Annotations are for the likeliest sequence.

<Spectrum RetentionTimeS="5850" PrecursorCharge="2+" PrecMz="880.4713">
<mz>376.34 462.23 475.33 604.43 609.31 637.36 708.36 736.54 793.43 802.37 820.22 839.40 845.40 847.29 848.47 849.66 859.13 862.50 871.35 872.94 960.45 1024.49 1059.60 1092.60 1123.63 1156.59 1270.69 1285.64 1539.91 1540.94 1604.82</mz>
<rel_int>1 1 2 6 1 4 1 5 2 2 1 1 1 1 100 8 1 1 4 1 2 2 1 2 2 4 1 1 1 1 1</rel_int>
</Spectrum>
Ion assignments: 376.34 [y_1 +K(tmt)]; 475.33 [y_2 +V]; 604.43 [y_3 +E]; 637.36 [b_3 +(tmt)-PYF]; 736.54 [b_4 +V]; 793.43 [b_5 +G]; 1156.59 [b_8 +M(ox)TD]; 1285.64 [b_9 +E]; 871.35 [precursor-H2O++]
Likeliest peptide: (tmt)-PYFVGM(ox)TDEVK(tmt)
Confidence in the match: 99%
Runners-up: nothing close
Theoretical neutral mass: 1758.9268 Da
Precursor mass error: +0.7 ppm
Share of listed intensity explained: 17%
Backbone bonds with an ion: 6 of 10
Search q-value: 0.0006
Source protein: Uncharacterized protein (PAPYR_6440, A0ABQ8UF94)
Order taken from the database: P1-F3, M6-D8

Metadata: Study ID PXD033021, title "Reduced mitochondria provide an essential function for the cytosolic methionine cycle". In terms of species, the sample is from Paratrimastix pyriformis. Protein digestion was performed with trypsin. Instrument: Orbitrap Fusion (fragmentation by CID). Fragment m/z values are accurate only to about 0.5.